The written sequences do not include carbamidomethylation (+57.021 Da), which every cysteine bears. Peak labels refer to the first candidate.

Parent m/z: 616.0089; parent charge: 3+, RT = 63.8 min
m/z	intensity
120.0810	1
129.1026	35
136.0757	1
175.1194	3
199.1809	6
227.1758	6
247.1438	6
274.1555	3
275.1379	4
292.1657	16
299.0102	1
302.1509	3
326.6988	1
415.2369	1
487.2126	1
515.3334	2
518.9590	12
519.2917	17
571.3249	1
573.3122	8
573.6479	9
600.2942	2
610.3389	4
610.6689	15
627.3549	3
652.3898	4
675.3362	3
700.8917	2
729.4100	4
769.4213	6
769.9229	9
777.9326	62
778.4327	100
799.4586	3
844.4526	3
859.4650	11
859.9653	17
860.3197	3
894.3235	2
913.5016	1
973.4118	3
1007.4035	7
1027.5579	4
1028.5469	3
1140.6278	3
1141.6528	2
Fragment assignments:
y1 +R: 175.1194
y4 +NLL: 515.3334
y5 +H: 652.3898
y5²⁺: 326.6988
y6 +F: 799.4586
y7 +N: 913.5016
y9 +LN: 1140.6278
y10²⁺ +L: 627.3549
y11²⁺ +F: 700.8917
y12²⁺ +G: 729.4100
y13²⁺ +P: 777.9326
y13³⁺: 518.9590
y14²⁺ +Y: 859.4650
y14³⁺: 573.3122
b2 +KY: 292.1657
y13-NH3²⁺: 769.4213
b2-H2O: 274.1555
b2-NH3: 275.1379
precursor-NH3³⁺: 610.3389
internal-PGF: 302.1509
internal-PGFL: 415.2369
Imm-F: 120.0810
Imm-Y: 136.0757
y13³⁺ M+1: 519.2917
y14³⁺ M+1: 573.6479
y13-NH3²⁺ M+1: 769.9229
y13²⁺ M+1: 778.4327
y14²⁺ M+1: 859.9653
Candidates:
1. KYPGFLLNNFHNLLR: 99%
Modified residues: none | Mass error: -0.1 ppm | Share of listed intensity explained: 75% | Cleavages seen: 11 of 14 | Protein: Short transient receptor potential channel 4-associated protein (TRPC4AP, Q8TEL6) | Species: Homo sapiens

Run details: The sample comes from Homo sapiens. Enzymatic digestion was performed using trypsin. Acquired with HCD fragmentation.